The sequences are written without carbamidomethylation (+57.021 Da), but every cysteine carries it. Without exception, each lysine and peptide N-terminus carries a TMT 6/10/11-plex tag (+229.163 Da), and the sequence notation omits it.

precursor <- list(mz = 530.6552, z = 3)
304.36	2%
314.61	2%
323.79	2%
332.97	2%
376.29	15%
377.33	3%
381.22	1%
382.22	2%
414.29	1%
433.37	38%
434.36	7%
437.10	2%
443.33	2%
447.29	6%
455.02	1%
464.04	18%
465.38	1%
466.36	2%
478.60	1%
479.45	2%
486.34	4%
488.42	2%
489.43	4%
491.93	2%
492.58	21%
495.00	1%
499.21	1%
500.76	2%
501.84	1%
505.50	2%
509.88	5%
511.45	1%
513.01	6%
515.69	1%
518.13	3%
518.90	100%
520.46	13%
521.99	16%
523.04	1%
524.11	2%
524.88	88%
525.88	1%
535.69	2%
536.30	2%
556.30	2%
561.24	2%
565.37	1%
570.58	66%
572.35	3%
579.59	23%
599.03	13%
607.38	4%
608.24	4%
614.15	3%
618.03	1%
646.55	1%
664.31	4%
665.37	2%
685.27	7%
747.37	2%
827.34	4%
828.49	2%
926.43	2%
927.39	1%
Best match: LLLEEVGSSGK [0.99]
PTMs: only the fixed ones | Explained intensity: 61% | Bond coverage: 6 of 10 | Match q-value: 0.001
Peak labels: y5++ 332.97, y1+ 376.29, y1+ isotope 377.33, y2+ 433.37, y2+ isotope 434.36, b6++ 464.04, b7++ 492.58, y3+ 520.46, p-H2O+++ 524.88, b9-H2O++ 570.58, b9++ 579.59, b10-H2O++ 599.03, y4+ 607.38, y5+ 664.31, y5+ isotope 665.37, b5+ 827.34, b5+ isotope 828.49, b6+ 926.43, b6+ isotope 927.39

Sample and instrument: The sample was taken from Mus musculus. Proteins were cut into peptides with trypsin. The peptide ions were fragmented by CID. Fragment m/z values are accurate only to about 0.5.